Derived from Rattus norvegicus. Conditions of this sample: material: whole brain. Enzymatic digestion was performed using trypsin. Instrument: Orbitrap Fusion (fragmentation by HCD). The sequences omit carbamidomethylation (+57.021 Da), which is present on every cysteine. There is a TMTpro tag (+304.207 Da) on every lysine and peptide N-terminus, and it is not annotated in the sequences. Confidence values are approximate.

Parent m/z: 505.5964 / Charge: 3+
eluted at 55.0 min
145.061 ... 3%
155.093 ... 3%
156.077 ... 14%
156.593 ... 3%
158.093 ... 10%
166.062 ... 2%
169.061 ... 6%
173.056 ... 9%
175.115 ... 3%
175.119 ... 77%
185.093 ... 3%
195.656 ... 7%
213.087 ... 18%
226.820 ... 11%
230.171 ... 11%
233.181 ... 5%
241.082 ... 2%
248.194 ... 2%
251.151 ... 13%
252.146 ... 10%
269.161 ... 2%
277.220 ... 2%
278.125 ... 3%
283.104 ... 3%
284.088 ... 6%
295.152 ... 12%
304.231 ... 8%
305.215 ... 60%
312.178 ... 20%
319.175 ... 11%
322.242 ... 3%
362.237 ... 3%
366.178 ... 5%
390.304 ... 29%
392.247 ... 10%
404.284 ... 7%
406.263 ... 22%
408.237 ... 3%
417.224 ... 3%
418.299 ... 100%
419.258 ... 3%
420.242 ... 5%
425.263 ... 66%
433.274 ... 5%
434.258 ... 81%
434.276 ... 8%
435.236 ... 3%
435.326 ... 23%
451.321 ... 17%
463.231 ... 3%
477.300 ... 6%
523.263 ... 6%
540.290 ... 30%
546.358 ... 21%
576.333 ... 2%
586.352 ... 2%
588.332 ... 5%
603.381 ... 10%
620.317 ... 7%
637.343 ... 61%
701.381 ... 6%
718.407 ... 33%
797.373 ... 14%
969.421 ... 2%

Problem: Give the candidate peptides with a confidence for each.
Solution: LQGDCPDLHR
Estimated confidence: confident, 99%

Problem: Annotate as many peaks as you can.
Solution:
145.061 → int GD-CO
156.593 → y2^2+
158.093 → y1-NH3
173.056 → int GD
175.119 → y1
185.093 → int PD-CO
213.087 → int PD
251.151 → int LH
295.152 → y2-NH3
305.215 → cleaved tag
312.178 → y2
319.175 → y5^2+
366.178 → int DLH
390.304 → a1
408.237 → y3-NH3
418.299 → b1
425.263 → y3
463.231 → int PDLH
523.263 → y4-NH3
540.290 → y4
546.358 → b2
586.352 → b3-NH3
603.381 → b3
620.317 → y5-NH3
637.343 → y5
701.381 → b4-NH3
718.407 → b4
797.373 → y6
969.421 → y8